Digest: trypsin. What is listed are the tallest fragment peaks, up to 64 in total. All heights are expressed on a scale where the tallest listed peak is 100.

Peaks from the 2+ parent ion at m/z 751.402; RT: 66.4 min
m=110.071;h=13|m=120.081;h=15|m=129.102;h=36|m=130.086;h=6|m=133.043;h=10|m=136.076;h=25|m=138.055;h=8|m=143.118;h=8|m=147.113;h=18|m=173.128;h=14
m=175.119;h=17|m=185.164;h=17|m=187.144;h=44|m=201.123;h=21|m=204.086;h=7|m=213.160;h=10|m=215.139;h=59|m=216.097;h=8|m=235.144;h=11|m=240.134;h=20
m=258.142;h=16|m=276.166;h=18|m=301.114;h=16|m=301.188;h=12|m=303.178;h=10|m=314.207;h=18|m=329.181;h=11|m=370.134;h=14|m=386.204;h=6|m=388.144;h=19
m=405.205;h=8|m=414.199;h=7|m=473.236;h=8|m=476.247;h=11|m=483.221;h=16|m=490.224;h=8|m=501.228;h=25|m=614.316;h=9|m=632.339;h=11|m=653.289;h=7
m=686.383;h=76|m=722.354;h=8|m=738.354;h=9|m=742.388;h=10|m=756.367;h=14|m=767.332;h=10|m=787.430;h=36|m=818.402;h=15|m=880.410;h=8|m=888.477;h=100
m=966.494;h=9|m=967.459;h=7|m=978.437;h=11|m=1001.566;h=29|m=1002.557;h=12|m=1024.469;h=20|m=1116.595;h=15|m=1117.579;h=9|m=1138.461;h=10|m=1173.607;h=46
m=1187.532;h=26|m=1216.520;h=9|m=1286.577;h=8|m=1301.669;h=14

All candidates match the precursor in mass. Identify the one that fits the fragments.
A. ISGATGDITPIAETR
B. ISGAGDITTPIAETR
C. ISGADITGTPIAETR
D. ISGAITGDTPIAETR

Select B (ISGAGDITTPIAETR).

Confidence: highly likely
Fragment matches: 173.128 a2, 175.119 y1, 187.144 internal IT-28, 201.123 b2, 215.139 internal IT, 216.097 internal SGA, 240.134 b3-18, 258.142 b3, 276.166 y2, 301.114 internal GAGD, 301.188 a4, 329.181 b4, 386.204 b5, 405.205 y3, 473.236 a6, 476.247 y4, 483.221 b6-18, 501.228 b6, 614.316 b7, 686.383 y6, 742.388 prec-18^2, 787.430 y7, 888.477 y8, 1001.566 y9, 1116.595 y10, 1173.607 y11, 1301.669 y13